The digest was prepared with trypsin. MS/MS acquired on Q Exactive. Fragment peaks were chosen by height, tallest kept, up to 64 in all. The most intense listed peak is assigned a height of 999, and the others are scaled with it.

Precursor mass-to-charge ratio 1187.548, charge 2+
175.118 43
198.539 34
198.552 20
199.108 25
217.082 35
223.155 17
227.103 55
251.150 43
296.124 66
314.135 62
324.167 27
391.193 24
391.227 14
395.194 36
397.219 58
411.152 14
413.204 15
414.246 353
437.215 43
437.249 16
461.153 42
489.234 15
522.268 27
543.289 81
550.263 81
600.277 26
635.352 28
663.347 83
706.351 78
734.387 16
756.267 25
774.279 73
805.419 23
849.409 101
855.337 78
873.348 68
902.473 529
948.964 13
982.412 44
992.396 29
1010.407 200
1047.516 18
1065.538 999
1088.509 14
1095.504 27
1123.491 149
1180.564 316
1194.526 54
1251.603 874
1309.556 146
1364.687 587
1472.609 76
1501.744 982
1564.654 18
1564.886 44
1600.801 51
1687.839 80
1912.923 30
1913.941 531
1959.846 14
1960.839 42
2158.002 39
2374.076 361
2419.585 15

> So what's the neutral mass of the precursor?
2373.081 Da, from (m/z − 1.00728) × 2.

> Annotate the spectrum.
y1 (175.12), internal PE-CO (199.11), b2 (217.08), internal HL-CO (223.16), internal PE (227.10), internal HL (251.15), internal PES-H2O (296.12), internal PES (314.14), internal SVH (324.17), y4-NH3 (397.22), internal PESV (413.20), y4 (414.25), internal HLAD (437.22), internal SVHL (437.25), b4 (461.15), internal PVYE (489.23), y5 (543.29), internal PESVH (550.26), internal PESVHL (663.35), y6 (706.35), b7-H2O (756.27), b7 (774.28), y7 (805.42), b8-H2O (855.34), b8 (873.35), y8 (902.47), y17-NH3^2 (948.96), a9 (982.41), b9-H2O (992.40), b9 (1010.41), y9-H2O (1047.52), y9 (1065.54), b10 (1123.49), y10 (1180.56), b11 (1194.53), y11 (1251.60), b12 (1309.56), y12 (1364.69), b13 (1472.61), y13 (1501.74), y14 (1600.80), y15 (1687.84), y17 (1913.94), b17 (1960.84), y19 (2158.00), precursor (2374.08)

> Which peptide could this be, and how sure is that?
TDEDPESVHLADYPVYEPAAR
Probability correct: 99%